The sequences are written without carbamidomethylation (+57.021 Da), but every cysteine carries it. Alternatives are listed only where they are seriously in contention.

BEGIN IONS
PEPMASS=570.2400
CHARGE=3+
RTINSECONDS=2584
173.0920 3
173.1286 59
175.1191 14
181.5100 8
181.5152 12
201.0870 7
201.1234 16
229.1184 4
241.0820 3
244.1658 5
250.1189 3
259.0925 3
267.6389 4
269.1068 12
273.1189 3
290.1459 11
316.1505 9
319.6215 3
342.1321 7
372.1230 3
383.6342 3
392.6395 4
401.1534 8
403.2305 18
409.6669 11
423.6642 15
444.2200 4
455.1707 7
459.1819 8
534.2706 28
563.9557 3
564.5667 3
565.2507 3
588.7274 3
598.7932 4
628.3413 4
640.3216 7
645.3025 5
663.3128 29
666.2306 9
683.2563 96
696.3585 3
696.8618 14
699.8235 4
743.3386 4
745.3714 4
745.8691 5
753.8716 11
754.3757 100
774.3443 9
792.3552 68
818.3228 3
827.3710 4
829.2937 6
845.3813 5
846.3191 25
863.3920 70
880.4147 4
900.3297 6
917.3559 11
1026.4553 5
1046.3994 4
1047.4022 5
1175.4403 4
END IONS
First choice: HMGENNYAEEMLDR, very high, 99%
Chemical formula: C69H105N21O26S2; Calculated monoisotopic mass: 1707.6981 Da; Explained intensity: 63%; Bond coverage: 10 of 13; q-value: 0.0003; Protein's organism: Chlamydomonas reinhardtii; Order not fixed by the main ion series: H1-M2, G3-E4
Fragment assignments: b6 at 683.2563; y7 at 863.3920; y6 at 792.3552; y5 at 663.3128; y4 at 534.2706; b7 at 846.3191; y3 at 403.2305; internal-LD-CO at 201.1234; b7²⁺ at 423.6642; y1 at 175.1191; b2 at 269.1068; b8 at 917.3559; y2 at 290.1459; b6-NH3 at 666.2306; y6-H2O at 774.3443; b8²⁺ at 459.1819; b4 at 455.1707; b6²⁺ at 342.1321; internal-AE at 201.0870; b8-NH3 at 900.3297; b7-NH3 at 829.2937; y8 at 1026.4553; y5-H2O at 645.3025; y7-H2O at 845.3813; b9 iso1 at 1047.4022; y4²⁺ at 267.6389; b9 at 1046.3994; b10 at 1175.4403; internal-LD at 229.1184; a7 at 818.3228; internal-EE at 259.0925; parent-NH3³⁺ at 564.5667; y2-NH3 at 273.1189; internal-EE-H2O at 241.0820; internal-AE-CO at 173.0920

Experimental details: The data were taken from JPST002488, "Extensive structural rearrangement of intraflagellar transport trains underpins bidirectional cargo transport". The material is from Chlamydomonas reinhardtii. Sample conditions: strain: CC-4422 (dhc1b-3, mt+); genotype: dhc1b-3 temperature-sensitive dynein-2 heavy chain mutant; material: cilia; treatment: 34 °C for 10 hours, in situ DSSO cross-linking; medium: Tris-acetate-phosphate (TAP); extract: DSSO cross-linked peptides, size exclusion chromatography fraction; fraction: SEC B12. Digestion of the proteins employed trypsin. The instrument used was Orbitrap Eclipse.